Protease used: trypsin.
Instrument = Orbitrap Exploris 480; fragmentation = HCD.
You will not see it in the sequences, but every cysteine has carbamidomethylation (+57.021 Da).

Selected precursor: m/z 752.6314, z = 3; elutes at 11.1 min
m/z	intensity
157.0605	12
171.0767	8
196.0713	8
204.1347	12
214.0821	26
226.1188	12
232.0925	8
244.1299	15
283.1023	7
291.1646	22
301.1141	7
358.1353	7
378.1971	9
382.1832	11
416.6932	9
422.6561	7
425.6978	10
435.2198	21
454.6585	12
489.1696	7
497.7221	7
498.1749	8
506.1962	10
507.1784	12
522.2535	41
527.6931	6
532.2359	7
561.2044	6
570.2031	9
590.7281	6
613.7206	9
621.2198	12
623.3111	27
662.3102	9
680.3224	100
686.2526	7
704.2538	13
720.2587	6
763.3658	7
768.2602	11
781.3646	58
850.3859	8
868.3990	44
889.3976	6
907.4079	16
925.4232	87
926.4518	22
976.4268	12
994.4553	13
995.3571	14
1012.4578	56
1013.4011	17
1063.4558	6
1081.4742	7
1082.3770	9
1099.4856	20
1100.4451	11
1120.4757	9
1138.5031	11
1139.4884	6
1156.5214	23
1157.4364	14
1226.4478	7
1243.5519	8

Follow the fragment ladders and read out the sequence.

The precursor at m/z 752.6314, charge 3+, has a neutral mass of 2254.872 Da.

y series, read from the C-terminus, starting from water plus a proton (19.018):
y2 204.1347: +185.1169 = possibly G + K (order not shown)
y3 291.1646: +87.0299 = S
y4 378.1971: +87.0325 = S
y5 435.2198: +57.0227 = G
y6 522.2535: +87.0337 = S
y7 623.3111: +101.0576 = T
y8 680.3224: +57.0113 = G
y9 781.3646: +101.0422 = T
y10 868.3990: +87.0344 = S
y11 925.4232: +57.0242 = G
y12 1012.4578: +87.0346 = S
y13 1099.4856: +87.0278 = S
y14 1156.5214: +57.0358 = G
y15 1243.5519: +87.0305 = S
From the last y ion to the whole peptide (MH+): 1012.33 = a gap of unknown composition

The b series is read from the N-terminus and starts from a proton (1.007):
b2 244.1299: +243.1226 = possibly D + K, or R + S (order not shown)
b4 506.1962: +262.0663 = possibly D + M(+15.99), or M + M (order not shown)
b5 621.2198: +115.0236 = D
b6 768.2602: +147.0404 = M(+15.99)

Between the cleavages of b 768.2602 and y 1243.5519, by the precursor mass: 245.07 = possibly M + N (order not shown)

These steps get as far as <gap 243.1226><gap 262.0663>DM[Oxidation]<gap 245.07>SGSSGSTGTSGSS<gap 185.1169>, leaving the gaps open.

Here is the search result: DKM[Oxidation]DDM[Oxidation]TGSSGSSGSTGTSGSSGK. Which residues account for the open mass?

243.1226 Da is DK, whose residues add up to 243.122.
262.0663 Da is M[Oxidation]D, whose residues add up to 262.062.
245.07 Da is TGS, whose residues add up to 245.101.
185.1169 Da is GK, whose residues add up to 185.116.
Whole peptide: calculated 2254.880 Da, measured 2254.872.

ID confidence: 99%
Peak labels: y8+ 680.3224, y11+ 925.4232, y9+ 781.3646, y12+ 1012.4578, y10+ 868.3990, y6+ 522.2535, y7+ 623.3111, internal GSS-H2O 214.0821, y14+ 1156.5214, y3+ 291.1646, y5+ 435.2198, y13+ 1099.4856, y11-H2O+ 907.4079, b2+ 244.1299, b9-H2O+ 995.3571, y12-H2O+ 994.4553, b6-CH4SO+ 704.2538, b8-H2O++ 454.6585, b5+ 621.2198, b2-H2O+ 226.1188, b9++ 507.1784, y2+ 204.1347, y14-H2O+ 1138.5031, y9-H2O++ 382.1832, b6+ 768.2602, b4+ 506.1962, y10-H2O++ 425.6978, y4+ 378.1971, b11-H2O++ 570.2031, b12-H2O++ 613.7206, y8-H2O+ 662.3102, b10-H2O+ 1082.3770, b9-H2O++ 498.1749, y15+ 1243.5519, internal GSS 232.0925, y10-H2O+ 850.3859, y9-H2O+ 763.3658, b12-H2O+ 1226.4478, y13-H2O+ 1081.4742, y12-H2O++ 497.7221, b4-NH3+ 489.1696, y14-NH3+ 1139.4884